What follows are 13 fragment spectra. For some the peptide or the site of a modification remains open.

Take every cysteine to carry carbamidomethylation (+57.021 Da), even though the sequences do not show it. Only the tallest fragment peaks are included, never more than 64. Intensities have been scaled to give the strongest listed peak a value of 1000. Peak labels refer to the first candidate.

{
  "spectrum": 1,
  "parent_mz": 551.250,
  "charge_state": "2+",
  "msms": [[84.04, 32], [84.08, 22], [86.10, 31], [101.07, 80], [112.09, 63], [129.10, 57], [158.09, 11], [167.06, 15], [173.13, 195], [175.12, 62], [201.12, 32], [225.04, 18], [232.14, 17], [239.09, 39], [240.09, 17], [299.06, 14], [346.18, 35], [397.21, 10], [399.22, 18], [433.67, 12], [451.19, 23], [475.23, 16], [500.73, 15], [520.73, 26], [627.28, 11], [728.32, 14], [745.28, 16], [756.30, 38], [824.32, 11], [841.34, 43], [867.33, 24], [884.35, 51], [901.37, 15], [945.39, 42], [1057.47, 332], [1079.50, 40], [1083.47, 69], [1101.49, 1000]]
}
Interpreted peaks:
175.12  y1+ +R
232.14  y2+ +G
346.18  y3+ +N
475.23  y4+ +E
451.19  y7++ +QFE[Cation:Na]
500.73  y8++ +V
201.12  b2+ +TV
627.28  b5+ +QFE[Cation:Na]
158.09  y1-NH3+
756.30  y6-NH3+
884.35  y7-NH3+
173.13  a2+
1101.49  prec+
84.04  imm. E-H2O
101.07  imm. Q
112.09  imm. R-NH3
First choice: TVQFEENGR plus a sodium ion in place of a proton (+21.982 Da), site not determined (prob. 90%)

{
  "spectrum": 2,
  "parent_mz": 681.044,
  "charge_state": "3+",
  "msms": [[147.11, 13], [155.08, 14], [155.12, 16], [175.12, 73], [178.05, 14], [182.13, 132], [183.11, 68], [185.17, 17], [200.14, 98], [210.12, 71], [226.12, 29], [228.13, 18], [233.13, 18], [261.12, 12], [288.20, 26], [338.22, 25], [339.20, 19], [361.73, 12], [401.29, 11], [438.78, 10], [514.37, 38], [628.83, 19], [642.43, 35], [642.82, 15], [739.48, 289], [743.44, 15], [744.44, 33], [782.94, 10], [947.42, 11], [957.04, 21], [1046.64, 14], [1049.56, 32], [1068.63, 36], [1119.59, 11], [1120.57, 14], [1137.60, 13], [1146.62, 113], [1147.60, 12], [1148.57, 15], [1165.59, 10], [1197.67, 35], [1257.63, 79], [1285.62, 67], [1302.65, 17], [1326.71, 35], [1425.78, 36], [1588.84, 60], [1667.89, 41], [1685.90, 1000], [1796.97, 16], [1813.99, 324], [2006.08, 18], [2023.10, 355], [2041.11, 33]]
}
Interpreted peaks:
175.12  y1+ +R
288.20  y2+ +I
401.29  y3+ +I
514.37  y4+ +I
642.43  y5+ +Q
739.48  y6+ +P
438.78  y7++ +H
1046.64  y9+ +GL
1197.67  y10+ +E[Cation:Na]
1326.71  y11+ +E
1425.78  y12+ +V
1588.84  y13+ +Y
1685.90  y14+ +P
1813.99  y15+ +K
957.04  y16++ +V
228.13  b2+ +QV
1165.59  b10+
1302.65  b11+ +H
361.73  y6-NH3++
1667.89  y14-H2O+
1796.97  y15-NH3+
210.12  b2-H2O+
338.22  b3-H2O+
339.20  b3-NH3+
1148.57  b10-NH3+
1285.62  b11-NH3+
642.82  b11-H2O++
200.14  a2+
2041.11  prec+
226.12  int. PQ
233.13  int. PY-CO
261.12  int. PY
First choice: QVKPYVEEGLHPQIIIR and a sodium ion in place of a proton (+21.982 Da), position not fixed by the fragments (prob. 90%)

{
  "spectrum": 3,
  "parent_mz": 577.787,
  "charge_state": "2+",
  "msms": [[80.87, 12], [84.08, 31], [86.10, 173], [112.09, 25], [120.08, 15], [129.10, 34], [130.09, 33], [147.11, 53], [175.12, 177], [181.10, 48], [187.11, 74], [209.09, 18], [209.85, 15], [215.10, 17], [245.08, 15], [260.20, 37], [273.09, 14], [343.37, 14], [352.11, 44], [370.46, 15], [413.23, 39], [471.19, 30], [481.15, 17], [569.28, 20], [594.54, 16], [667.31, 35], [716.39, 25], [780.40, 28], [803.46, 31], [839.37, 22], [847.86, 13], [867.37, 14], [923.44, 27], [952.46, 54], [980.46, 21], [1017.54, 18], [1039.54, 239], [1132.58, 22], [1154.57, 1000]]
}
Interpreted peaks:
175.12  y1+ +R
803.46  y7+
1039.54  y9+ +VD[Cation:Na]
215.10  b2+ +DV
352.11  b3+ +D[Cation:Na]
481.15  b4+ +E
867.37  b8+
980.46  b9+ +L
923.44  y8-NH3+
187.11  a2+
952.46  a9+
1154.57  prec+
86.10  imm. L/I
112.09  imm. R-NH3
First choice: DVDEVSSLLR and a sodium ion in place of a proton (+21.982 Da), position not fixed by the fragments (prob. 90%)

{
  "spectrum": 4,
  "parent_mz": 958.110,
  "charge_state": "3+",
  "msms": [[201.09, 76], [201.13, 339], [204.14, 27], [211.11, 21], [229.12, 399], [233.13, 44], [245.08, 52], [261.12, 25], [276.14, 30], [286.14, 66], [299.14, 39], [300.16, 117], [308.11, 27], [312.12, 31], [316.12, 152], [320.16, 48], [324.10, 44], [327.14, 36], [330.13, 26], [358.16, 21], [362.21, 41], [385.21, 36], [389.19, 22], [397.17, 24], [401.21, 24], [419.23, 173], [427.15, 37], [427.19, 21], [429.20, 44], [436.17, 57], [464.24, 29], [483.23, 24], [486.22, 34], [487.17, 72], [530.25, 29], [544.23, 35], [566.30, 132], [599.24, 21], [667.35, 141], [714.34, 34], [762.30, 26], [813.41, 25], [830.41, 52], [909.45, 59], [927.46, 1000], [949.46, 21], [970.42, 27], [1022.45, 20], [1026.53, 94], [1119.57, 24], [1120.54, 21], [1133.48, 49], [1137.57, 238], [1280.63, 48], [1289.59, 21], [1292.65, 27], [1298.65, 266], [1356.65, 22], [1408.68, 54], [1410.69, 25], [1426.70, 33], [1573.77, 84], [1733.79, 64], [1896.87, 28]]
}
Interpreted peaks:
362.21  y4+
419.23  y5+ +G
566.30  y6+ +F
667.35  y7+ +T
830.41  y8+ +Y
927.46  y9+ +P
464.24  y9++
1026.53  y10+ +V
1298.65  y13+ +GSQ
1426.70  y14+ +Q
1573.77  y15+ +F
1733.79  y16+ +C
1896.87  y17+ +Y
229.12  b2+ +VE
300.16  b3+ +A
429.20  b4+ +E
544.23  b5+ +D
714.34  b7+ +LG
813.41  b8+ +V
909.45  y9-H2O+
1137.57  y11-NH3+
1280.63  y13-H2O+
1408.68  y14-H2O+
211.11  b2-H2O+
201.13  a2+
401.21  a4+
201.09  int. EA
233.13  int. PY-CO
245.08  int. ED
261.12  int. PY
276.14  int. FQ
286.14  int. DLG
299.14  int. YY-CO
308.11  int. CF
312.12  int. EAE-H2O
316.12  int. AED
320.16  int. GVY
324.10  int. YC
327.14  int. YY
330.13  int. EAE
358.16  int. EDL
385.21  int. DLGV
436.17  int. CFQ
483.23  int. GVYY
487.17  int. YYC
First choice: VEAEDLGVYYCFQGSQVPYTFGGGTK (prob. 75%)

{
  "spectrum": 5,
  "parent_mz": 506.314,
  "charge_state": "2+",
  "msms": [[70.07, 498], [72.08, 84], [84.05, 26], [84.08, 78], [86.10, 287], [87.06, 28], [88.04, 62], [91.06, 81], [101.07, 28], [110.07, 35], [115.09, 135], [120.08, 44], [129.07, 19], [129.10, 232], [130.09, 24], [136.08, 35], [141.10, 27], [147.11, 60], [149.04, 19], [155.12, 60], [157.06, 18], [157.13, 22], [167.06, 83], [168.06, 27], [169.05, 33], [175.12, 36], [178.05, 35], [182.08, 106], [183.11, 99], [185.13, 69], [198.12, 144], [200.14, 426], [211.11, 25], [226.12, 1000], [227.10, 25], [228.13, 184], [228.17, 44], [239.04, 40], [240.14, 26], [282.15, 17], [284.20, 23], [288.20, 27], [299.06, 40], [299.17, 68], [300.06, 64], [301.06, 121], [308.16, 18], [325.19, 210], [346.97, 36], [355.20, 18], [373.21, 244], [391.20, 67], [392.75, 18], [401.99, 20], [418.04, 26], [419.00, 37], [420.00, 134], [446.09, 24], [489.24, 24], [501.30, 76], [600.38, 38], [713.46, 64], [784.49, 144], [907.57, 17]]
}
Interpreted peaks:
147.11  y1+ +K
373.21  y3+ +PE
501.30  y4+ +K
600.38  y5+ +V
713.46  y6+ +L
784.49  y7+ +A
392.75  y7++
228.13  b2+ +NL
299.17  b3+ +A
129.10  y1-H2O+
130.09  y1-NH3+
355.20  y3-H2O+
211.11  b2-NH3+
282.15  b3-NH3+
87.06  a1+
200.14  a2+
284.20  int. ALV
70.07  imm. P
72.08  imm. V
84.05  imm. E-H2O
84.08  imm. K-NH3
86.10  imm. L/I
First choice: NLALVKPEK (prob. 99%)

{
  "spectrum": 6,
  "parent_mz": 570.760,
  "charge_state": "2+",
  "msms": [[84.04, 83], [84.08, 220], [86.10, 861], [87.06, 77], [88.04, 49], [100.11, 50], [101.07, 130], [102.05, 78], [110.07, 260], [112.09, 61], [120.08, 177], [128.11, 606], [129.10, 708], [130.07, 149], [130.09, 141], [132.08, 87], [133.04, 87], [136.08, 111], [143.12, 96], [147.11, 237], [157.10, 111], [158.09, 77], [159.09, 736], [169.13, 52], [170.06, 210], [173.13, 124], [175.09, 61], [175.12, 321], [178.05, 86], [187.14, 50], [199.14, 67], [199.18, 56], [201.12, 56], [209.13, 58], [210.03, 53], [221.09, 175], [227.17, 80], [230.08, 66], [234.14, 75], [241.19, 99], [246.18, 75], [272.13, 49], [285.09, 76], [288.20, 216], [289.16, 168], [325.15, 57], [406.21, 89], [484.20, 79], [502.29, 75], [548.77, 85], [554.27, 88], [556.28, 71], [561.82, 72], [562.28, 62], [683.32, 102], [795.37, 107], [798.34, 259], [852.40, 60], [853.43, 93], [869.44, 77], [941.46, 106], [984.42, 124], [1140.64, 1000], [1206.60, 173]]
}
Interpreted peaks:
147.11  y1+ +K
246.18  y2+ +V
406.21  y3+ +C
683.32  y5+ +NY
798.34  y6+ +D
984.42  y7+ +W
157.10  b2+ +GV
130.09  y1-NH3+
484.20  y7-NH3++
129.10  a2+
84.08  imm. K-NH3
87.06  imm. N
88.04  imm. D
133.04  imm. C(cam)
136.08  imm. Y
159.09  imm. W
First choice: GVWDNYCVK (prob. 90%)

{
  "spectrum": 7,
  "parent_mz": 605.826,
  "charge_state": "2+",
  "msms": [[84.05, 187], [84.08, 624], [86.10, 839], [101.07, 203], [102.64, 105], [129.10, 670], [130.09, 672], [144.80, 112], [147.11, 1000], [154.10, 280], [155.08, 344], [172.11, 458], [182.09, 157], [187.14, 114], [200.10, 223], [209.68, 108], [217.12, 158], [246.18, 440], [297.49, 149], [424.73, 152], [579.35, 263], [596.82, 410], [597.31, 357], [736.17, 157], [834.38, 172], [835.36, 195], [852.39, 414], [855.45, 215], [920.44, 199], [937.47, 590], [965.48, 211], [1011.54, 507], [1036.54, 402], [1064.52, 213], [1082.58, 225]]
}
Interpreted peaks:
147.11  y1+ +K
246.18  y2+ +V
855.45  y7+
1011.54  y9+ +GV
1082.58  y10+ +A
200.10  b2+ +QA
852.39  b8+
965.48  b9+ +I
1064.52  b10+ +V
129.10  y1-H2O+
130.09  y1-NH3+
182.09  b2-H2O+
834.38  b8-H2O+
835.36  b8-NH3+
101.07  a1+
172.11  a2+
937.47  a9+
1036.54  a10+
596.82  prec-H2O++
597.31  prec-NH3++
84.05  imm. Q-NH3
84.08  imm. K-NH3
86.10  imm. L/I
First choice: QAGVFEPTIVK with a sodium ion in place of a proton (+21.982 Da); the site is not settled (prob. 90%)

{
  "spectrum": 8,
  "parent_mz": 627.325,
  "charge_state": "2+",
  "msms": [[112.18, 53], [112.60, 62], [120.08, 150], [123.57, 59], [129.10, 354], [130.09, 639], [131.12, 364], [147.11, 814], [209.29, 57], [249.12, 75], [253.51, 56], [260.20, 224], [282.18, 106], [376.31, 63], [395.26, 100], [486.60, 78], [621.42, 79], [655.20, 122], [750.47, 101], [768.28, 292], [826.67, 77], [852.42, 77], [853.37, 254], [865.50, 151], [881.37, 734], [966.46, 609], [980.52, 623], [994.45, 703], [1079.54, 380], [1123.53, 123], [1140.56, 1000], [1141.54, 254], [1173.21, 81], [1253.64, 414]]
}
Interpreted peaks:
147.11  y1+ +K
260.20  y2+ +I
750.47  y6+
865.50  y7+ +D
980.52  y8+ +D
1140.56  y9+ +C
655.20  b5+
768.28  b6+ +L
881.37  b7+ +I
994.45  b8+ +L
129.10  y1-H2O+
130.09  y1-NH3+
1123.53  y9-NH3+
853.37  a7+
966.46  a8+
1253.64  prec+
First choice: ICDDELILIK with a sodium ion in place of a proton (+21.982 Da) (unlocalised) (prob. 90%)

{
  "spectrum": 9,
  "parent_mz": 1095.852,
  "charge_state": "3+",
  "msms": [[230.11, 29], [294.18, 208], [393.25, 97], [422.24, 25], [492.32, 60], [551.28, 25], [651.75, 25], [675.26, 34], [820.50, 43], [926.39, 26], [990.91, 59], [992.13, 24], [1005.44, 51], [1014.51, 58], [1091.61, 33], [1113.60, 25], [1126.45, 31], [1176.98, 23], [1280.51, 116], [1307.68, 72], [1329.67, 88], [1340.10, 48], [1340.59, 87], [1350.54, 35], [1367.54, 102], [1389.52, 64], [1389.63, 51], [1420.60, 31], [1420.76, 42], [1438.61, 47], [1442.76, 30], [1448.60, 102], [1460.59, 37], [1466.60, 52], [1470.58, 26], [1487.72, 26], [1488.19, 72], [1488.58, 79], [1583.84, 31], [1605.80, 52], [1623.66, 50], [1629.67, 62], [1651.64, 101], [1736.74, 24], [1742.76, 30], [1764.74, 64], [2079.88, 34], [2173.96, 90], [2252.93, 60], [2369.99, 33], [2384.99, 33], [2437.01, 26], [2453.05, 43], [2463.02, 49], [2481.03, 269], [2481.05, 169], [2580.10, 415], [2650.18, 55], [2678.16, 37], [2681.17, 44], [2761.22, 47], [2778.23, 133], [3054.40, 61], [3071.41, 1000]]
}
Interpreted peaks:
294.18  y2+ +FK
393.25  y3+ +V
492.32  y4+ +V
820.50  y7+ +TQV
1014.51  y9+ +GD[Cation:Na]
1113.60  y10+ +V
1329.67  y12+ +SE
1442.76  y13+ +L
1605.80  y14+ +Y
2650.18  y23+
2778.23  y24+ +Q
1389.63  y24++
992.13  y26+++ +PV
3071.41  y27+ +P
2761.22  y24-NH3+
3054.40  y27-NH3+
2678.16  b24-NH3+
1488.19  b27-NH3++
230.11  int. TQ
422.24  int. PPVQ
551.28  int. PPVQE
First choice: LTPPVQEEMGHCDSVYLSEVGDTQVVVFK with a sodium ion in place of a proton (+21.982 Da); the site is not settled (prob. 40%)

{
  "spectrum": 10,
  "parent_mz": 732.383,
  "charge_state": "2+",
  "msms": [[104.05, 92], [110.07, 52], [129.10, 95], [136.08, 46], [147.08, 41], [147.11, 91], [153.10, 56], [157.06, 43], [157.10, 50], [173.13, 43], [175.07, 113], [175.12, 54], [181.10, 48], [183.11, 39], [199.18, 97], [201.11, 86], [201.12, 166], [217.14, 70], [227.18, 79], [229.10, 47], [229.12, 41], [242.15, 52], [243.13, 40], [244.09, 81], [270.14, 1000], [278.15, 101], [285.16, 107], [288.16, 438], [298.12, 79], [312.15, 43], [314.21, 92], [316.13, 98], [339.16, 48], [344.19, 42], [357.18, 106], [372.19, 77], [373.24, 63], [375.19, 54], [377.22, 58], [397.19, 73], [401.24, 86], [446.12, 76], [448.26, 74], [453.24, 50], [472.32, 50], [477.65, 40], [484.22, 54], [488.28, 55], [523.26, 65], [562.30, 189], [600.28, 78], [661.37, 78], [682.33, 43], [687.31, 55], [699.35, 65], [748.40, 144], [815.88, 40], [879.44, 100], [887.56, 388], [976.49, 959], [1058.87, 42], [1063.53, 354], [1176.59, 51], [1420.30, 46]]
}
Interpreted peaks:
147.11  y1+ +K
278.15  y2+ +M
377.22  y3+ +V
448.26  y4+ +A
562.30  y5+ +N
661.37  y6+ +V
748.40  y7+ +S
879.44  y8+ +M
976.49  y9+ +P
1063.53  y10+ +S
1176.59  y11+ +L
175.07  b2+ +SS
288.16  b3+ +L
401.24  b4+ +L
488.28  b5+ +S
129.10  y1-H2O+
523.26  y10-H2O++
157.06  b2-H2O+
270.14  b3-H2O+
147.08  a2+
373.24  a4+
173.13  int. SL-CO
183.11  int. SL-H2O
199.18  int. LL-CO
201.11  int. PM-CO
201.12  int. SL
227.18  int. LL
229.10  int. PM
285.16  int. VNA
298.12  int. SPM-H2O
314.21  int. SLL
316.13  int. SPM
372.19  int. SVNA
600.28  int. PMSVNA
104.05  imm. M
First choice: SSLLSPMSVNAVMK (prob. 99%)

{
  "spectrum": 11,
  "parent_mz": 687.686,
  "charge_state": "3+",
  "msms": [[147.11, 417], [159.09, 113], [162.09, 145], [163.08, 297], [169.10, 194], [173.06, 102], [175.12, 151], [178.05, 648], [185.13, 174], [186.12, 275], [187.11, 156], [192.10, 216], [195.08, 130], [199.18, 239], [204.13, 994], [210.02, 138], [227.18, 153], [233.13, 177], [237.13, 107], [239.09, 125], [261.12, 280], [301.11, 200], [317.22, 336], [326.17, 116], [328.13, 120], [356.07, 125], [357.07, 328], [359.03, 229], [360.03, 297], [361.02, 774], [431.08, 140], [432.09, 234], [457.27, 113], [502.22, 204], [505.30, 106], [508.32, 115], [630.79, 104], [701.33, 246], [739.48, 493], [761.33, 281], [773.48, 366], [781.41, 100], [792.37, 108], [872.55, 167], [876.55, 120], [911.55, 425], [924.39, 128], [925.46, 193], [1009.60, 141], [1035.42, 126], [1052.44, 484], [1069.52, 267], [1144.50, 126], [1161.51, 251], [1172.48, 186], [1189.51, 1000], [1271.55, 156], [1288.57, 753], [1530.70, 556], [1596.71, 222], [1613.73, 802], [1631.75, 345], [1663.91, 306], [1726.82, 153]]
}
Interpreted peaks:
147.11  y1+ +K
204.13  y2+ +G
317.22  y3+ +I
773.48  y7+
872.55  y8+ +V
1009.60  y9+ +H
505.30  y9++
186.12  b2+ +KG
502.22  b5+ +SND
761.33  b7+ +MQ
924.39  b8+ +Y
1052.44  b9+ +Q
1189.51  b10+ +H
1288.57  b11+ +V
701.33  b12++ +I
1530.70  b13+ +E
1631.75  b14+ +T
187.11  y2-NH3+
169.10  b2-NH3+
1035.42  b9-NH3+
1172.48  b10-NH3+
1271.55  b11-NH3+
1613.73  b14-H2O+
1726.82  b15-H2O+
1161.51  a10+
199.18  int. LI-CO
227.18  int. LI
237.13  int. HV
457.27  int. IETL
First choice: KGSNDMQYQHVIETLIGK (prob. 99%)

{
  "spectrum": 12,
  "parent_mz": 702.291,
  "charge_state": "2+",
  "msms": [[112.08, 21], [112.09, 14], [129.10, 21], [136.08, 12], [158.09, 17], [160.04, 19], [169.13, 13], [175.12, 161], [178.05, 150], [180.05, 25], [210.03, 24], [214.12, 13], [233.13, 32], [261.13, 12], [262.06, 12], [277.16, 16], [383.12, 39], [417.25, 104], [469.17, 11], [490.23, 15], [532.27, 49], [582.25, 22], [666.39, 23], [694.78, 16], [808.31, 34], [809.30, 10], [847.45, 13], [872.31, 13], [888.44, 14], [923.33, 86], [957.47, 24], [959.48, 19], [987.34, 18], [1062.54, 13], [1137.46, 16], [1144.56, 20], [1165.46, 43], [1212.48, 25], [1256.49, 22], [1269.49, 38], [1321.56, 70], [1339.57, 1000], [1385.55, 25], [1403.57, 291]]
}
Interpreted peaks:
175.12  y1+ +R
417.25  y3+ +IE
532.27  y4+ +D
383.12  b4+
872.31  b8+
987.34  b9+ +D
158.09  y1-NH3+
957.47  y8-CH4SO+
808.31  b8-CH4SO+
923.33  b9-CH4SO+
1165.46  b11-CH4SO+
1403.57  prec+
112.09  imm. R-NH3
First choice: GSTDNLM[Oxidation]DDIER with a sodium ion in place of a proton (+21.982 Da) (unlocalised) (prob. 40%)

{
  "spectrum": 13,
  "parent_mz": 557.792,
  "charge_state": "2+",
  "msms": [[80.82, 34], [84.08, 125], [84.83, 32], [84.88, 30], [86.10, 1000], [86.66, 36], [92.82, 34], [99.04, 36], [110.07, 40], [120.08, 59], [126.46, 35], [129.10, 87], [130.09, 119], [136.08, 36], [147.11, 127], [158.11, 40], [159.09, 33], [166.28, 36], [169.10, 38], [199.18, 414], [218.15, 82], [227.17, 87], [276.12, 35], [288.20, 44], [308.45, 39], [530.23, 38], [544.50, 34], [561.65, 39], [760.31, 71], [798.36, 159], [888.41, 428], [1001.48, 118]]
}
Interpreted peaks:
147.11  y1+ +K
218.15  y2+ +A
888.41  y8+
1001.48  y9+ +I
227.17  b2+ +II
798.36  b7+
129.10  y1-H2O+
130.09  y1-NH3+
199.18  a2+
84.08  imm. K-NH3
86.10  imm. L/I
120.08  imm. F
First choice: IITEGFDVAK with a sodium ion in place of a proton (+21.982 Da); the site is not settled (prob. 90%)

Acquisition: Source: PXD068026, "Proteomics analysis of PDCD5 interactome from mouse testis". Sample from Mus musculus. The proteins underwent trypsin digestion. Instrument: Q Exactive Plus. Processing: isotope clusters collapsed and converted to charge 1; other peaks left as measured.